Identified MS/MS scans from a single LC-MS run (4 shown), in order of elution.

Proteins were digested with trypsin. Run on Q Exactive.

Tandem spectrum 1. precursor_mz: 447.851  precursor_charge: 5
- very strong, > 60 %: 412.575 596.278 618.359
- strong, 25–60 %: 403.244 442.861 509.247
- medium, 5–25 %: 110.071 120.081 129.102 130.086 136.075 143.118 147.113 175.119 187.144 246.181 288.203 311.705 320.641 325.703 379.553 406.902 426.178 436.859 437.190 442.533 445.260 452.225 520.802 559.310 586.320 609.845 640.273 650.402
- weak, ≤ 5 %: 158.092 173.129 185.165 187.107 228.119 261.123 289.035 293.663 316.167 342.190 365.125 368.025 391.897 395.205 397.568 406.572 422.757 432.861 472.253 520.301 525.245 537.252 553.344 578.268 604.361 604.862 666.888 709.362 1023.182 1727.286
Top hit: KKEEAPSLRPVPPPISGGGYR (99%)
Explained peaks: 129.102 b2(2+), 136.075 immonium Y, 158.092 y1-17, 175.119 y1, 293.663 b5(2+), 342.190 b6(2+), 379.553 b10(3+), 395.205 y3, 412.575 b11(3+), 452.225 y4, 509.247 y5, 520.301 b9(2+), 578.268 y6-18, 586.320 b5, 596.278 y6, 609.845 b11-17(2+), 618.359 b11(2+), 650.402 PSLRPV internal, 666.888 b12(2+), 709.362 y7

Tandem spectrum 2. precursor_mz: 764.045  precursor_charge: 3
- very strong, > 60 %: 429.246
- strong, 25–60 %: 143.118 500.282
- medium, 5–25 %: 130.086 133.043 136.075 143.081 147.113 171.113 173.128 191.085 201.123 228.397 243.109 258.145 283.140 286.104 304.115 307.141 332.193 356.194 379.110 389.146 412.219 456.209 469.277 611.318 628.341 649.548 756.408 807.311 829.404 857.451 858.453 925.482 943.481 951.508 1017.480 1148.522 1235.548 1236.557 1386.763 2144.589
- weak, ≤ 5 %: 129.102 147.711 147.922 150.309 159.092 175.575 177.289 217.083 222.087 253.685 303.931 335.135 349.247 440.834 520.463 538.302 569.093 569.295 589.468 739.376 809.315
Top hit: AVTDSINQLISMC(cam)TQQAPGQK (99%)
Explained peaks: 129.102 y1-18, 130.086 y1-17, 133.043 immonium C(cam), 143.118 a2, 147.113 y1, 171.113 b2, 173.128 VT-28 internal, 201.123 VT internal, 217.083 TD internal, 243.109 NQ internal, 258.145 y2-17, 283.140 PGQ internal, 286.104 TDS-18 internal, 304.115 TDS internal, 332.193 y3, 356.194 INQ internal, 379.110 SMC(cam) internal, 412.219 y4-17, 429.246 y4, 456.209 b5-18, 469.277 INQL internal, 500.282 y5, 569.295 b6-18, 611.318 y6-17, 628.341 y6, 739.376 y7-17, 756.408 y7, 829.404 b8, 857.451 y8, 858.453 y8 iso1, 1017.480 y9, 1148.522 y10, 1235.548 y11, 1236.557 y11 iso1

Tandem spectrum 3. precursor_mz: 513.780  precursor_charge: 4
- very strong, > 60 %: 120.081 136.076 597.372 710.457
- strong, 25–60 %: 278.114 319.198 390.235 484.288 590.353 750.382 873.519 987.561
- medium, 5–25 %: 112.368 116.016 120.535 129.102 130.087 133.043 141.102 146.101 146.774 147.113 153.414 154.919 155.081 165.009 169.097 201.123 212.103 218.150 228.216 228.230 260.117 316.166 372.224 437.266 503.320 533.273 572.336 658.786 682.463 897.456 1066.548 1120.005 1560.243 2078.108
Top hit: VRVELLYNPAFC(cam)SLATAK (99%)
Explained peaks: 120.081 b2-17(2+), 129.102 y1-18, 130.087 y1-17, 133.043 immonium C(cam), 136.076 immonium Y, 141.102 PA-28 internal, 147.113 y1, 169.097 PA internal, 201.123 y2-17, 212.103 NP internal, 218.150 y2, 278.114 YN internal, 316.166 PAF internal, 319.198 y3, 372.224 y4-18, 390.235 y4, 437.266 b7(2+), 484.288 b4, 503.320 y5, 533.273 y10(2+), 572.336 y6-18, 590.353 y6, 597.372 b5, 682.463 a6, 710.457 b6, 750.382 y7, 873.519 b7, 897.456 y8, 987.561 b8

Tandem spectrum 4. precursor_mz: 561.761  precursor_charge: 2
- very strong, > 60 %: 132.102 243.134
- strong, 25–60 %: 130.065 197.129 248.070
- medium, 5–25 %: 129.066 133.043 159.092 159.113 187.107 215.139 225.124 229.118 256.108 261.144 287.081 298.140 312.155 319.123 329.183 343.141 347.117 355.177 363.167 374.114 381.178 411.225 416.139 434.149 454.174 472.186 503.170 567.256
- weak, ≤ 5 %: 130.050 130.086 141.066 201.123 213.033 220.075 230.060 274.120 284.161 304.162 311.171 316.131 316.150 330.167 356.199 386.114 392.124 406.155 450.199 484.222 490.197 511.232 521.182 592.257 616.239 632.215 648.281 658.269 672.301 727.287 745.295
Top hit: EISC(cam)WSVEL (98%)
Explained peaks: 132.102 y1, 133.043 immonium C(cam), 159.092 immonium W, 215.139 a2, 225.124 b2-18, 243.134 b2, 261.144 y2, 298.140 SVE-18 internal, 312.155 b3-18, 316.150 SVE internal, 330.167 b3, 416.139 SC(cam)W-18 internal, 434.149 SC(cam)W internal, 472.186 b4-18, 490.197 b4, 521.182 SC(cam)WS internal, 658.269 b5-18, 745.295 b6-18